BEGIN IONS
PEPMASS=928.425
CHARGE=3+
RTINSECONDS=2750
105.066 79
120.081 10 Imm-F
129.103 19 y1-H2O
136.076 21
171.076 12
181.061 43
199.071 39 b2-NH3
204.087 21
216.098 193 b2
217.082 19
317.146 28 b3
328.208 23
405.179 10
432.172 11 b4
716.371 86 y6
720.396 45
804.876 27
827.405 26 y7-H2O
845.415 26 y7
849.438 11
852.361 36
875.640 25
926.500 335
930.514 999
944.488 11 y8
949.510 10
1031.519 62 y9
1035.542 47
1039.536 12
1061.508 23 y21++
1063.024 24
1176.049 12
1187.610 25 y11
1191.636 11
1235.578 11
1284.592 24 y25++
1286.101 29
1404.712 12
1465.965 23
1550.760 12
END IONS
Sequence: SQTDTEGN(deam)VTAESSSTGVSVEPSHFTK (moderate) or SQTDTEGNVTAESSSTGVSVEPSHFTK selected as M+1 (very weak)
Either deamidation, or the instrument picked a heavier isotope.
From protein: Neuron navigator 2 (NAV2, Q8IVL1)
Position in protein: 702-728
Taxon: Homo sapiens
Precursor neutral mass: 2782.253 Da

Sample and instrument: The sample originates from Homo sapiens. Sample conditions: strain: SH-SY5Y; material: cells; genotype: tetracycline-inducible TrkA expression, induced; treatment: NGF, unstimulated control (SILAC mix); method: Q Exactive, triple SILAC labelling; extract: whole proteome, fractionated; silac time points: 0, 24, 48 h; fraction: F1. Digestion was done with trypsin. Fragmented using HCD.